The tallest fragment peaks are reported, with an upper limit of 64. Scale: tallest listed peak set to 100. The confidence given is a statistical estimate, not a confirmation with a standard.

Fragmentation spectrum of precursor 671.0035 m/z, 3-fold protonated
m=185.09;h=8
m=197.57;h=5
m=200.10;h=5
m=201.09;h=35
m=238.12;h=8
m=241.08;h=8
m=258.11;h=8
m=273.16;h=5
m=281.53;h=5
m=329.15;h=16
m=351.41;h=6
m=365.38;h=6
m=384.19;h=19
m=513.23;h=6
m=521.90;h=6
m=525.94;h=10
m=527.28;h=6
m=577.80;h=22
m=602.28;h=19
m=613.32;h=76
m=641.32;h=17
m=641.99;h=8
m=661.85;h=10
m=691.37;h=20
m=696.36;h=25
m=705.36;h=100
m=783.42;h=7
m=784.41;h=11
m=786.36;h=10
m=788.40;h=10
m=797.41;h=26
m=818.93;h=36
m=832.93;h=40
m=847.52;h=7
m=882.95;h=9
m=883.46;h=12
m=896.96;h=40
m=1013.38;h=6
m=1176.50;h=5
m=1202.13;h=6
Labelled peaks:
int(PS): 185.09
int(AQ): 200.10
y2-H2O: 201.09
int(QE): 258.11
y3-H2O: 329.15
int(PSAQ): 384.19
int(PSAQE): 513.23
b10^2+: 527.28
b11^2+: 577.80
y6: 602.28
b12^2+: 613.32
b13^2+: 661.85
b14-H2O^2+: 696.36
b14^2+: 705.36
y8: 786.36
b16-H2O^2+: 788.40
b16^2+: 797.41
b17^2+: 832.93
b18^2+: 896.96
Plausible peptides: {"RAQRQAEAAATAPSPSAQEA": "probable, 90%"}
Mods: none | Calculated monoisotopic mass: 2009.9879 Da | Precursor mass error: +0.4 ppm | Matched intensity: 70% | Source protein: Uncharacterized protein (CTHT_0028990, G0S812) | Location: 75-94 | Order not fixed by the main ion series: R1-A10, P15-S16, E19-A20

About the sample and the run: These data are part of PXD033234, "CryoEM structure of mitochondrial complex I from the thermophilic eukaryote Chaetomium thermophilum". The sample was obtained from Thermochaetoides thermophila. The sample: material: purified mitochondrial complex I. Proteolytic enzyme: trypsin. The fragmentation method was HCD, and the measurements were made on Orbitrap Fusion Lumos.